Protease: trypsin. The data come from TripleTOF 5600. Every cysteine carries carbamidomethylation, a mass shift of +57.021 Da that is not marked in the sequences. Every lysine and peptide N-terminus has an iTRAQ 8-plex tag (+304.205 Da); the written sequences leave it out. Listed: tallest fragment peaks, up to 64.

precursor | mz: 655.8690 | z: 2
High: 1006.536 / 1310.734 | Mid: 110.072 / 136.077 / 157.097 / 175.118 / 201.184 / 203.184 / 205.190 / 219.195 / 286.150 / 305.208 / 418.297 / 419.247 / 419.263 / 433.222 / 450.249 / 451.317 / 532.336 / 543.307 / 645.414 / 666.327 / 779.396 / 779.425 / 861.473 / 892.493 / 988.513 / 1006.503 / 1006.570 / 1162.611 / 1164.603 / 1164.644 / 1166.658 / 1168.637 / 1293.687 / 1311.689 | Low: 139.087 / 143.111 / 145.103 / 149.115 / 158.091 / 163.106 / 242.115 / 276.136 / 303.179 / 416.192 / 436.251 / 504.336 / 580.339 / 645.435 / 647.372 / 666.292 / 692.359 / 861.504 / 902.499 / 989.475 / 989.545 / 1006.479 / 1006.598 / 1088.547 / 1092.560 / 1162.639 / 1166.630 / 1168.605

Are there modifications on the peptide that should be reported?
No, nothing to report.

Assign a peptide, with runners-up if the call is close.
NILSEFQR - very strong, 99%

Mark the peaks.
175.118: y_1, 779.396: y_6, 450.249: y_3, 532.336: b_2, 892.493: y_7, 666.327: y_5, 419.263: b_1, 645.414: b_3, 286.150: y_2-NH3, 433.222: y_3-NH3, 861.504: b_5, 504.336: a_2, 303.179: y_2, 158.091: y_1-NH3, 647.372: precursor-NH3²⁺

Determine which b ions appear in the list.
b1, b2, b3 and b5.